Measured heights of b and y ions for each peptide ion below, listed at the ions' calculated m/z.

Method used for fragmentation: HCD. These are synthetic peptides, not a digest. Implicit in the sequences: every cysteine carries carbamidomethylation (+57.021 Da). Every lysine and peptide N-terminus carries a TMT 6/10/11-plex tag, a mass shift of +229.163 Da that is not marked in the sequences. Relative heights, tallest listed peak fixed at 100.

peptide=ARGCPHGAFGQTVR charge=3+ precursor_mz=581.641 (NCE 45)
175.1190	100	y1
229.1579	11	b2^2
257.6686	8	b3^2
274.1874	9	y2
301.2073	7	b1
337.6839	10	b4^2
375.2350	4	y3
386.2103	8	b5^2
454.7397	22	b6^2
457.3084	5	b2
483.2505	42	b7^2
514.3299	22	b3
518.7690	30	b8^2
560.3151	15	y5
592.3032	9	b9^2
620.8140	7	b10^2
674.3605	7	b4
684.8433	7	b11^2
707.3835	17	y6
771.4133	9	b5
778.4206	13	y7
835.4421	55	y8
972.5010	14	y9
1069.5537	12	y10
1286.6058	4	y12

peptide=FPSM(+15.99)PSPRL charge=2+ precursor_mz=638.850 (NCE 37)
377.2386	100	b1
385.2558	14	y3
450.7340	1	y8^2
472.2878	1	y4
474.2914	3	b2
561.3234	11	b3
569.3406	18	y5
573.3024	5	b8^2
708.3588	13	b4
803.4080	1	y7
892.4436	5	b6
900.4608	13	y8

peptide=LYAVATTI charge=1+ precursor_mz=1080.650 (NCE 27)
343.2543	22	b1
506.3176	30	b2
577.3547	58	b3
676.4232	100	b4
738.4033	3	y7
747.4603	82	b5
848.5079	56	b6
949.5556	29	b7

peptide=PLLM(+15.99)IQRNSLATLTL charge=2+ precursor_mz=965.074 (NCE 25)
741.9368	25	b11^2
792.4607	50	b12^2
849.0027	75	b13^2
899.5266	100	b14^2